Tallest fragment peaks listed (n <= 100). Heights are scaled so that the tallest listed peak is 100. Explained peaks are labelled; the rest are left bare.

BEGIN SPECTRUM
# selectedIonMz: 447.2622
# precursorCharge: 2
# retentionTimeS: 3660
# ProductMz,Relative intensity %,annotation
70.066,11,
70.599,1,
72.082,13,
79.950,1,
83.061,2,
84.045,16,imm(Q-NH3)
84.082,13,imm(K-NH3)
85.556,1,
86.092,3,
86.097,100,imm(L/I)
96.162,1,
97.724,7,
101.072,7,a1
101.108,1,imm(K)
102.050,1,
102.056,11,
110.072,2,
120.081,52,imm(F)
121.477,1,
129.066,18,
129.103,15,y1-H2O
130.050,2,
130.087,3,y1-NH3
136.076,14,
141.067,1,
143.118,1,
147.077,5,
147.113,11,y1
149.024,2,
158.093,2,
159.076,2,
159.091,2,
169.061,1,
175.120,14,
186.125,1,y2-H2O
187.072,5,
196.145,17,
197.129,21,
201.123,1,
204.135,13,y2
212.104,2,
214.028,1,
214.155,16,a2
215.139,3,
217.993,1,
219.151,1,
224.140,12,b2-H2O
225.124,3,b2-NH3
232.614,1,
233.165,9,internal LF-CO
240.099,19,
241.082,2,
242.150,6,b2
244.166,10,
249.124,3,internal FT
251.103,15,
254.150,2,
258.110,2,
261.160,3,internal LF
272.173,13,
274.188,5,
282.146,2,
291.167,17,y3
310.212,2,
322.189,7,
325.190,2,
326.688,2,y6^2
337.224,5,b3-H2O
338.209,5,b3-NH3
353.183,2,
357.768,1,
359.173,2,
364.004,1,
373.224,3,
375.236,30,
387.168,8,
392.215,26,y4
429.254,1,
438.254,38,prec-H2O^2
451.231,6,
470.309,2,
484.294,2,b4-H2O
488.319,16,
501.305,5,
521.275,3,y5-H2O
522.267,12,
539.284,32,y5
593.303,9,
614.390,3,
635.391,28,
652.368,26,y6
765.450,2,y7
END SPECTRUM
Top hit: QLLFTSGK
ID confidence: confident, 99%
Modifications: none; Chemical formula: C41H68N10O12; Precursor error: +9.0 ppm; Intensity explained: 53%; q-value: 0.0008; Precursor neutral mass: 892.510 Da

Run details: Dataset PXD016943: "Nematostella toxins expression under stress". Source organism: Nematostella vectensis. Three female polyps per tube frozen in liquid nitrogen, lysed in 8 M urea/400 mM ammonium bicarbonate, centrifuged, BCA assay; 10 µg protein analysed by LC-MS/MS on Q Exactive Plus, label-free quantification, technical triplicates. Proteolytic enzyme: trypsin. Fragmentation | HCD.